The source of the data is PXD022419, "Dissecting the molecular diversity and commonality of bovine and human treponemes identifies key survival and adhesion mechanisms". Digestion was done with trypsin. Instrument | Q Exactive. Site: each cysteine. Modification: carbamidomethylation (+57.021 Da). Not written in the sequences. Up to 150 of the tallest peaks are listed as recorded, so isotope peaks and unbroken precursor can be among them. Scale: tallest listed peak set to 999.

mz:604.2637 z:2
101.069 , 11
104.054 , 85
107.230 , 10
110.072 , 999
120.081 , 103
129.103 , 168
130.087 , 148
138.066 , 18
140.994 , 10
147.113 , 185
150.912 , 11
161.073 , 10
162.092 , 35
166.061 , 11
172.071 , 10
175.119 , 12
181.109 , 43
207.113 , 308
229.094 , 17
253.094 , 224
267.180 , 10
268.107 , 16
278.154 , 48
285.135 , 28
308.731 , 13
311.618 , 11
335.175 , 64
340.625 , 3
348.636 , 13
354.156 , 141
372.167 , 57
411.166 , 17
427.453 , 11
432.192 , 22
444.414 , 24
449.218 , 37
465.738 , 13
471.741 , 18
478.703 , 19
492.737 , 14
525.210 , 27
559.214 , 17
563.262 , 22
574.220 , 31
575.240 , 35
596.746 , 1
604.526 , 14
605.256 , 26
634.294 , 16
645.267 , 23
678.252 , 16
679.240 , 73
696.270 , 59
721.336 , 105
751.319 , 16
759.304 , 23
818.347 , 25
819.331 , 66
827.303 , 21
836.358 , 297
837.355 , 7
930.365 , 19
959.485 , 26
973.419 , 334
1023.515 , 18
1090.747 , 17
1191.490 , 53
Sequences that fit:
* SFHDSANNGMK | 99%
Molecular formula: C49H74N16O18S
Matched intensity: 83%
Cleavages seen: 9 of 10
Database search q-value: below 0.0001
Source protein: ABC transporter substrate-binding protein PnrA-like domain-containing protein (HMPREF9195_01189, A0AA87NRV4)
Observed mass: 1206.513 Da
Matched peaks:
immonium H: 110.072
y9: 973.419
a2: 207.113
y8: 836.358
HD internal: 253.094
y1: 147.113
y1-H2O: 129.103
y1-NH3: 130.087
b3-H2O: 354.156
y7: 721.336
immonium F: 120.081
immonium M: 104.054
y8-NH3: 819.331
y3: 335.175
b3: 372.167
y2: 278.154
y4: 449.218
b5: 574.220
FH internal: 285.135
y8-H2O: 818.347
b6: 645.267
b7: 759.304
y5: 563.262
y4-NH3: 432.192
b9: 930.365
y9-NH3^2: 478.703
HDSA internal: 411.166
NN internal: 229.094
y6: 634.294
NG internal: 172.071
y8 M+1: 837.355